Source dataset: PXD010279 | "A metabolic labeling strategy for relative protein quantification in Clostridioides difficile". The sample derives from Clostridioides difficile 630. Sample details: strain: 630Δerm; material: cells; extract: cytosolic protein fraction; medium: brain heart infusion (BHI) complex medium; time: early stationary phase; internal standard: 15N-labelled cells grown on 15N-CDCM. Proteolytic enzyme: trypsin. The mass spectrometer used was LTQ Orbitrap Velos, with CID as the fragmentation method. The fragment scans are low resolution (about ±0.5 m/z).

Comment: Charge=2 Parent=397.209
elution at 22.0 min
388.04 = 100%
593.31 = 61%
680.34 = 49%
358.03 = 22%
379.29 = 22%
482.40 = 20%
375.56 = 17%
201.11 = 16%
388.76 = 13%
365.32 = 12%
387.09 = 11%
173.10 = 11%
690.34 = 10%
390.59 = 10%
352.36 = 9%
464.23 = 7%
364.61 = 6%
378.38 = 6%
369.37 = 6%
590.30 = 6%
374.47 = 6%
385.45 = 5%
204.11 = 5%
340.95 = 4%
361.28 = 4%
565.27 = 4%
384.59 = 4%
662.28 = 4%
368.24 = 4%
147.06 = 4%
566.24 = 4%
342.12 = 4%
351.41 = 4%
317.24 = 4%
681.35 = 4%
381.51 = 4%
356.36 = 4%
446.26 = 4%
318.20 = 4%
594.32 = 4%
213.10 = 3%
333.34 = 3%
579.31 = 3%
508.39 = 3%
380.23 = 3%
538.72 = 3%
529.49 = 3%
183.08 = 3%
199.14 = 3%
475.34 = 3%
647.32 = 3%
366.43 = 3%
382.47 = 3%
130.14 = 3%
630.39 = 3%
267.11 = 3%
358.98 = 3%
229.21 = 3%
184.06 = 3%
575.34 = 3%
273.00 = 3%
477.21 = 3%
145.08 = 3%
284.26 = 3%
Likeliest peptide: LSEM[Oxidation]LGK, 99%
PTMs: oxidation on M4 | Formula: C33H60N8O12S | Theoretical neutral mass: 792.4051 Da | Explained intensity: 50% | Cleavages seen: 6 of 6 | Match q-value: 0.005 | Species: Clostridioides difficile | Precursor neutral mass: 792.403 Da
Peak labels: p-H2O++ 388.04, y5 593.31, y6 680.34, b2 201.11, a2 173.10, y4 464.23, b5 590.30, y2 204.11, y6-H2O 662.28, y1 147.06, y3 317.24, y6 13C 681.35, y5 13C 594.32, b2-H2O 183.08, b6 647.32, y5-H2O 575.34, b4 477.21